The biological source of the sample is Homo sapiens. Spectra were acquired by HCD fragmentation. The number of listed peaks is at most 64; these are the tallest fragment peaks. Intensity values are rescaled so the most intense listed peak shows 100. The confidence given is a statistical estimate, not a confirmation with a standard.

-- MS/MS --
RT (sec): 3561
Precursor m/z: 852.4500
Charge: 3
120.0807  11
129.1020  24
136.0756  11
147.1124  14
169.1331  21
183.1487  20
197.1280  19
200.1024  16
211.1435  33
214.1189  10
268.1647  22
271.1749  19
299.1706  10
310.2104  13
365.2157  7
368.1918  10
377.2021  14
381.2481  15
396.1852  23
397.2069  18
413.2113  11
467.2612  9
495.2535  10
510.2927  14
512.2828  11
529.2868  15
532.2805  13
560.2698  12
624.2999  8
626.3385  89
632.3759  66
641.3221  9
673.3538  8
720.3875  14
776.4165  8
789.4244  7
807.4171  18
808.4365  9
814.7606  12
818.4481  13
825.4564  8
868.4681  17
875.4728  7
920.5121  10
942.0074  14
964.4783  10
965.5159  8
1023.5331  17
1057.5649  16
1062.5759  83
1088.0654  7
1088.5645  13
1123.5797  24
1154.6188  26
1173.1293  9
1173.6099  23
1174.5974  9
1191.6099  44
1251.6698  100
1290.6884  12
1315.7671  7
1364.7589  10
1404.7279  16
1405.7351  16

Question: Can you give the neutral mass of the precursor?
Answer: (m/z − 1.00728) × 3 = 2554.328 Da.

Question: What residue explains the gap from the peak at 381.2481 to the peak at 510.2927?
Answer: Spacing 129.0446 -> glutamate (E), residue mass 129.0426.

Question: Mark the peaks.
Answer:
y11	1251.6698
y11²⁺	626.3385
b11	1191.6099
b2	211.1435
y10	1154.6188
y20²⁺	1123.5797
y1-H2O	129.1020
b11-H2O	1173.6099
PVA internal	268.1647
PV-CO internal	169.1331
a2	183.1487
PV internal	197.1280
y7	807.4171
PVAE internal	397.2069
y18²⁺	1023.5331
y16²⁺	868.4681
y9	1057.5649
y9²⁺	529.2868
b4	381.2481
y3	377.2021
y1	147.1124
b5	510.2927
y17²⁺	942.0074
y6	720.3875
b3	310.2104
y19²⁺ M+1	1088.5645
y22³⁺	814.7606
PVAEY internal	560.2698
imm(Y)	136.0756
imm(F)	120.0807
b9	964.4783
y8	920.5121
y12	1364.7589
y21²⁺	1173.1293
b6	673.3538
y7-H2O	789.4244
y19²⁺	1088.0654

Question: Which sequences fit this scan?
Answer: LPVAEYFSGVQLPPHLSPFVTEK (0.99)